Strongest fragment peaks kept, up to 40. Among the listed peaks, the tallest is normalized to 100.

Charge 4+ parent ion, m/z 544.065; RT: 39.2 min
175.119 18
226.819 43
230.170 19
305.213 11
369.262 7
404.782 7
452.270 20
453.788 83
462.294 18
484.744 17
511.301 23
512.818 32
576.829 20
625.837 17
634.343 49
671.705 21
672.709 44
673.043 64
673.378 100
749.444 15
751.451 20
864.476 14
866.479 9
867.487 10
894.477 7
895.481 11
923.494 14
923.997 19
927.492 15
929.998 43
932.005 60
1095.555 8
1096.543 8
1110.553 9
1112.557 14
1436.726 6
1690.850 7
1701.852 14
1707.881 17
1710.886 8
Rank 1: [TMTpro]-K[TMTpro]ADNDDLGK[TMTpro]ER, confident
PTMs: a TMTpro tag on the N-terminus, a TMTpro tag on K1 and a TMTpro tag on K9
Formula: C74[13C]21H160N20[15N]6O30
Calculated monoisotopic mass: 2172.2320 Da
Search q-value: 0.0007
Source protein: Uncharacterized protein (Bd3154, Q6MIK1)
Location: 126-136
Organism: Bdellovibrio bacteriovorus
Neutral mass: 2172.231 Da
Stretches of unproven order: N4-D5, L7-E10
Interpreted peaks:
175.119,y1
305.213,cleaved tag
369.262,b1++
404.782,b2++
453.788,y5++
462.294,b3++
511.301,y6++
576.829,b5++
625.837,y8++
634.343,b6++
1436.726,y10

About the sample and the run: Material from Bdellovibrio bacteriovorus HD100 was analysed. Sample details: strain: HD100 and K-12 MG1655; material: cell pellet; genotype: wild type; medium: Ca/HEPES buffer. Protease used: trypsin. Instrument: Orbitrap Fusion Lumos.